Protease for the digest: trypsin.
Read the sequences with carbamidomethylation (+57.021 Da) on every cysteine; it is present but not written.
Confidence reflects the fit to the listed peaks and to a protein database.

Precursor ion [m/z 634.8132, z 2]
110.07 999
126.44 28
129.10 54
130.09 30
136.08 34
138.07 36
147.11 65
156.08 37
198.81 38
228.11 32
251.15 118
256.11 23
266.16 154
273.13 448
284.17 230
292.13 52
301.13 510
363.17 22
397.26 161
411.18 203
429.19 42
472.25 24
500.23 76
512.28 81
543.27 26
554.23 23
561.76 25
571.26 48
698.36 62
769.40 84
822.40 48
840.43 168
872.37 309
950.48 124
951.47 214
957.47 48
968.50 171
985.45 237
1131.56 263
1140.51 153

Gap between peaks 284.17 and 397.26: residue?
The difference is 113.09, which corresponds to leucine or isoleucine (L/I), residue mass 113.08.

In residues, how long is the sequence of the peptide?
The peptide has 10 residues.

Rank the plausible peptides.
HYQAAWDLHK
Match confidence: almost certain, 99%
Competing matches: nothing close

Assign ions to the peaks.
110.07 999 unknown
126.44 28 unknown
129.10 54 y1-H2O
130.09 30 y1-NH3
136.08 34 imm(Y)
138.07 36 unknown
147.11 65 y1
156.08 37 unknown
198.81 38 unknown
228.11 32 unknown
251.15 118 internal-LH
256.11 23 unknown
266.16 154 y2-H2O
273.13 448 a2
284.17 230 y2
292.13 52 internal-YQ
301.13 510 b2
363.17 22 internal-YQA
397.26 161 y3
411.18 203 b3-H2O
429.19 42 b3
472.25 24 unknown
500.23 76 b4
512.28 81 y4
543.27 26 a5
554.23 23 b5-NH3
561.76 25 b9^2
571.26 48 b5
698.36 62 y5
769.40 84 y6
822.40 48 unknown
840.43 168 y7
872.37 309 b7
950.48 124 y8-H2O
951.47 214 y8-NH3
957.47 48 unknown
968.50 171 y8
985.45 237 b8
1131.56 263 y9
1140.51 153 unknown